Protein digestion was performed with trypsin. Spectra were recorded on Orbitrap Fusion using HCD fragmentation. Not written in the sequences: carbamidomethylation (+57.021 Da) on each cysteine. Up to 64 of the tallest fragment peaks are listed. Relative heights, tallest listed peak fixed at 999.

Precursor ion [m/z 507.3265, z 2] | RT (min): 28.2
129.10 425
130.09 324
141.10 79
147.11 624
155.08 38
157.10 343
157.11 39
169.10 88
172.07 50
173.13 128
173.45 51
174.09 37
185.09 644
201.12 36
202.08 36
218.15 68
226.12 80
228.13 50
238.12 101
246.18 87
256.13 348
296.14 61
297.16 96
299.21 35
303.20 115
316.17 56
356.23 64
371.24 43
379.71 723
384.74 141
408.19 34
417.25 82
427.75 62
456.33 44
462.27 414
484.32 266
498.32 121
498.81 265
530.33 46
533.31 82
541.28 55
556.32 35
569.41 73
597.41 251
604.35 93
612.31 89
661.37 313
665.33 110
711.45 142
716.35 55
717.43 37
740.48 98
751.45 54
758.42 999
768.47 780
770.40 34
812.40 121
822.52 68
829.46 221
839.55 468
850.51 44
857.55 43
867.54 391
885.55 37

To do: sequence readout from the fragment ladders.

For precursor m/z 507.3265 and charge 2+: neutral mass 1012.638 Da.

y ladder from the C-terminus, baseline water + proton = 19.018:
y1 147.11: +128.09 = K
y2 246.18: +99.07 = V
y3 303.20: +57.02 = G
y4 417.25: +114.05 = N
y5 530.33: +113.08 = L/I
y ion 857.55: +327.22 = an unresolved gap
From the last y ion up to MH+: 156.10 = R

b-ion series, N-terminus onward, starting at 1.007 (a proton):
b ion 371.24: +370.23 = an unresolved gap
b ion 484.32: +113.08 = L/I
b ion 597.41: +113.09 = L/I
b ion 711.45: +114.04 = N
b ion 768.47: +57.02 = G
b ion 867.54: +99.07 = V
From the end of the b ladder to the whole peptide (MH+, less water): 128.10 = K

The complement of y 857.55 lies 214.14 from b 371.24: a gap, perhaps L/I + T

That gives R[214.14]LLNGVK; these steps do not settle the rest. Read L as L or I.

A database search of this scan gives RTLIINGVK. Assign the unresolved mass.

- TL: calculated 214.132, observed 214.14
Its calculated mass is 1012.639 Da, and the precursor gives 1012.638.

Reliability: 99%
Marked peaks:
y1-H2O: 129.10
y1-NH3: 130.09
y1: 147.11
y2: 246.18
b5 2+: 299.21
y3: 303.20
b6 2+: 356.23
b3: 371.24
b7 2+: 384.74
y4: 417.25
a4: 456.33
b4: 484.32
precursor-H2O 2+: 498.32
precursor-NH3 2+: 498.81
y5: 530.33
a5: 569.41
b5: 597.41
b6: 711.45
a7: 740.48
b7-NH3: 751.45
b7: 768.47
a8: 839.55
b8-NH3: 850.51
y8: 857.55
b8: 867.54